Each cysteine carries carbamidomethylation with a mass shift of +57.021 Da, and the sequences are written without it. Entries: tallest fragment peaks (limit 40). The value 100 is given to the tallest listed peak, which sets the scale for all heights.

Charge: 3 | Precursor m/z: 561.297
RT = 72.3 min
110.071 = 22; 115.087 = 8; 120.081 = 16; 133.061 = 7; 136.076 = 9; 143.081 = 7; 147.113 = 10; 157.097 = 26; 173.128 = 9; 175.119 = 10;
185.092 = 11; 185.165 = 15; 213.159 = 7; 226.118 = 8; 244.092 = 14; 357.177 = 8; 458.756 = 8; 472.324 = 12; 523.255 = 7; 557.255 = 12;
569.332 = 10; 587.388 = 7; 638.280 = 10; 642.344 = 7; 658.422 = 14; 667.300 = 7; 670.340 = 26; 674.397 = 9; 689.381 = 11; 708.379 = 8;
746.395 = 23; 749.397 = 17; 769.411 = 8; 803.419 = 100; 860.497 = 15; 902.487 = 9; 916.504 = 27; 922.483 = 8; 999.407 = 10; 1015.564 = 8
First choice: SPPQEQINMLLHFK - very likely, 90%
Modifications: none
Formula: C76H120N20O21S
Theoretical neutral mass: 1680.8658 Da
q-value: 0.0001
Taxon: Mus musculus
Observed mass: 1680.869 Da
Residues the ladder does not order: S1-P2, P3-Q6, N8-F13
Explained peaks: {"147.11": "y1", "902.49": "y7", "1015.56": "y8", "749.40": "y12++", "185.09": "b2", "667.30": "b6", "157.10": "a2", "110.07": "immonium H", "120.08": "immonium F"}

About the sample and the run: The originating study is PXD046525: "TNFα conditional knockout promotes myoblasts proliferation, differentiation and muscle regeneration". This sample is of Mus musculus origin. Nuclear/cytoplasmic protein kit extraction, sonication, acetone precipitation, trypsin digestion, DTT/IAA; nanoLC (EASY-nLC 1200, 25 cm C18, 90 min gradient) on Orbitrap Exploris 480 with FAIMS (-45/-65 V), DDA top-25 HCD. Digested with trypsin. The mass spectrometer used was Orbitrap Exploris 480, with HCD as the fragmentation method.